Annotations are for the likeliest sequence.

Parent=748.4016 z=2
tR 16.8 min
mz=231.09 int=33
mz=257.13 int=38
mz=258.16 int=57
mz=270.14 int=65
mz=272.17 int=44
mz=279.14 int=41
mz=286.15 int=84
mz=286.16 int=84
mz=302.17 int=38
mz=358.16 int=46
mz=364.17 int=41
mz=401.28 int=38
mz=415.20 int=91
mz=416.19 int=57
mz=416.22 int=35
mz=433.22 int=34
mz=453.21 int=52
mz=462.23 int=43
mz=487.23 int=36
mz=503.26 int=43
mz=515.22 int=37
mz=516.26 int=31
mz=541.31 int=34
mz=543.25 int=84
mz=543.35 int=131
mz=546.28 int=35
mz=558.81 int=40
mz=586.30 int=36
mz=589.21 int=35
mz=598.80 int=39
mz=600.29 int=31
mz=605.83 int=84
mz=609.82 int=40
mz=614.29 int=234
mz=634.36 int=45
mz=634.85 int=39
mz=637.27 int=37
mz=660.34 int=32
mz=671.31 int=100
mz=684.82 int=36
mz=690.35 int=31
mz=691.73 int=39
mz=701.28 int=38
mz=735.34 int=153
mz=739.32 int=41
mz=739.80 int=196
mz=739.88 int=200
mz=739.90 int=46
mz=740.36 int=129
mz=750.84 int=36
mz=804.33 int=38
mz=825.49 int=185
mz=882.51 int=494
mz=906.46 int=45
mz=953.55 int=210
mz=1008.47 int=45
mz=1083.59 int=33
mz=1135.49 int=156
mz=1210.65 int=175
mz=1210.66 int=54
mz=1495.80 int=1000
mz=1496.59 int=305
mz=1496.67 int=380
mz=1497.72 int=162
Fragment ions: 401.28 [y3+ +LLR], 543.35 [y5+ +AA], 825.49 [y8+ +PGQ], 882.51 [y9+ +G], 953.55 [y10+ +A], 541.31 [y11++ +Q], 1210.65 [y12+ +E], 605.83 [y12++], 286.16 [b2+ +WV], 415.20 [b3+ +E], 543.25 [b4+ +Q], 614.29 [b5+ +A], 671.31 [b6+ +G], 258.16 [a2+], 586.30 [a5+], 739.88 [precursor-NH3++], 1495.80 [precursor+]
Possible peptides: {"WVEQAGPGQAALLR": "very high, 99%"}
Chemical formula: C67H106N20O19; Calculated mass: 1494.7943 Da; Explained intensity: 51%; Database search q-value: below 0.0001; Protein match: Formylglycine-generating enzyme family protein (Amuc_1290, B2URM9); Position in protein: 163-176; Species: Akkermansia muciniphila; Observed mass: 1494.789 Da

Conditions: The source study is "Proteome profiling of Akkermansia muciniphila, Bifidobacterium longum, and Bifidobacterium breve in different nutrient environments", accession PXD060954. Sampled organism(s): Akkermansia muciniphila ATCC BAA-835. Cell pellets lysed in 8 M urea, reduced, FASP alkylation and trypsin digestion, C18 ZipTip desalting; nanoElute C18 (25 cm Aurora) separation on a timsTOF Pro in positive DDA-PASEF mode; spectral counting (NSAF) quantification. Recorded for this sample: strain: ATCC BAA-835; treatment: monoculture; medium: BHI base medium; material: cell pellet; time: 24 h. Protein cleavage by trypsin. Source instrument: timsTOF Pro.